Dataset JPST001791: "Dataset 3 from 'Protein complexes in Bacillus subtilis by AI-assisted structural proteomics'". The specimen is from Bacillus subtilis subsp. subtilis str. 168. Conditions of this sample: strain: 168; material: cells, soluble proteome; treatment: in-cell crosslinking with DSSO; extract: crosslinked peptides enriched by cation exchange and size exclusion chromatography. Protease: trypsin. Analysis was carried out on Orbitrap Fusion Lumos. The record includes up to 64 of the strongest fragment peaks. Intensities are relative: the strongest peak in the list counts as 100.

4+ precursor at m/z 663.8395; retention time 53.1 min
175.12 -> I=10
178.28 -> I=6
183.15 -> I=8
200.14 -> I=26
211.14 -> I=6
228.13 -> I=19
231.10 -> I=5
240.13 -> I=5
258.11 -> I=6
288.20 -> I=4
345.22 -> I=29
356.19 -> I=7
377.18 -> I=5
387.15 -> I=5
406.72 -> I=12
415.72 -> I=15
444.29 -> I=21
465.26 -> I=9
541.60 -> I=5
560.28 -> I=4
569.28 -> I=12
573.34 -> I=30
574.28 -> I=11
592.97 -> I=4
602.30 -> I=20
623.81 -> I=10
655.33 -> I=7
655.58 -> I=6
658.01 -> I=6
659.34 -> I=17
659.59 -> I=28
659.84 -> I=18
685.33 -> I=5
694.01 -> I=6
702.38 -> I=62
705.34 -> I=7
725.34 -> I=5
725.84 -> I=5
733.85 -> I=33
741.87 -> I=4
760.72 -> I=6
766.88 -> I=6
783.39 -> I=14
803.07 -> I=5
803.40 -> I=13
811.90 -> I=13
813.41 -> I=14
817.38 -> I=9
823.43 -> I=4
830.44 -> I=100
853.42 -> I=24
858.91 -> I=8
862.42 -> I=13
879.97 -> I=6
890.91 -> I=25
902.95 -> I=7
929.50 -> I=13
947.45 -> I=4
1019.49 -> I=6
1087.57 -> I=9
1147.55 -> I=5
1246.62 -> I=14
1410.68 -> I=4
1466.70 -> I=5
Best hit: NLQNTDHPNIVYGVGTVQEEVGLR
Estimated probability: 0.99
Modifications: none
Matched intensity: 75%
Taxon: Bacillus subtilis
Marked peaks: y7 at 830.44, y6 at 702.38, b13^2+ at 733.85, y5 at 573.34, y3 at 345.22, prec-17^4+ at 659.59, a2 at 200.14, b16-18^2+ at 853.42, y4 at 444.29, b2 at 228.13, prec-17^4+ iso1 at 659.84, prec-18^4+ at 659.34, y7^2+ at 415.72, y7-17 at 813.41, b14^2+ at 783.39, b11 at 1246.62, b16^2+ at 862.42, b15^2+ at 811.90, y8 at 929.50, y7-18^2+ at 406.72, b10^2+ at 574.28, y1 at 175.12, b11^2+ at 623.81, y8^2+ at 465.26, y10 at 1087.57, b12^2+ at 705.34, b3 at 356.19, b17-18^2+ at 902.95, QE internal at 258.11, YGVG internal at 377.18, b13-17^2+ iso1 at 725.84, b13-17^2+ at 725.34, b10 at 1147.55, b13 at 1466.70, QEE internal at 387.15, y2 at 288.20